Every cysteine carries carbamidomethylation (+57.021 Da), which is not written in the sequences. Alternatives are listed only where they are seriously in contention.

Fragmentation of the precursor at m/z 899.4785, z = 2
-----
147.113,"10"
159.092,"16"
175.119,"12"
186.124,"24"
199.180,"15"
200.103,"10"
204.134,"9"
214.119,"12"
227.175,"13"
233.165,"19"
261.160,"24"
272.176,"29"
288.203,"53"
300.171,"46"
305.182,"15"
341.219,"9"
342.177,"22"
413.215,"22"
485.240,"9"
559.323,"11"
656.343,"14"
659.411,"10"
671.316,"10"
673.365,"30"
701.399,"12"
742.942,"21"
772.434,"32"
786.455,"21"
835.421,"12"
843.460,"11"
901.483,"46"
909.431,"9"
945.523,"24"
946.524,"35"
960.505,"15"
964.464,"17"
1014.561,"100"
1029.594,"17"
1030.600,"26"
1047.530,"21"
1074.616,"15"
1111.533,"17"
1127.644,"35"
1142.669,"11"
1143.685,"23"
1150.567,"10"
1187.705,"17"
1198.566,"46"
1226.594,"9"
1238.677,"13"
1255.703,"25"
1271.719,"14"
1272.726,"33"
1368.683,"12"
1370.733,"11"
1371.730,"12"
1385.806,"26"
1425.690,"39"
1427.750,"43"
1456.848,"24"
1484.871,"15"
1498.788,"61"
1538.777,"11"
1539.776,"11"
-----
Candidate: LWAGDQILEVNGVDLR
How sure: secure
Modified residues: none; Elemental formula: C80H128N22O25; Calculated monoisotopic mass: 1796.9421 Da; Precursor error: +0.2 ppm; Cleavages seen: 12 of 15; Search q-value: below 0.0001; Protein: InaD-like protein (PATJ, Q8NI35); Protein positions: 1479-1494; Species: Homo sapiens
Marked peaks: 159.092 [imm(W)], 175.119 [y1], 186.124 [internal-VN-CO], 199.180 [internal-IL-CO], 214.119 [internal-VN], 227.175 [internal-IL], 272.176 [a2], 288.203 [y2], 300.171 [b2], 559.323 [y5], 656.343 [y6-NH3], 671.316 [b6], 673.365 [y6], 772.434 [y7], 901.483 [y8], 1014.561 [y9], 1127.644 [y10], 1238.677 [y11-NH3], 1255.703 [y11], 1370.733 [y12], 1371.730 [y12 isotope], 1427.750 [y13], 1498.788 [y14]

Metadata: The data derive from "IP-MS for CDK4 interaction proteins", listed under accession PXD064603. Derived from Homo sapiens. Sample conditions: strain: HEK-293T; material: cells; genotype: Flag empty vector; treatment: anti-Flag immunoprecipitation; time: 48 h after transfection; extract: Flag M2-agarose pull-down, SDS-PAGE. Cleavage enzyme: trypsin. The instrument in this experiment was Orbitrap Fusion Lumos; ions were fragmented by HCD.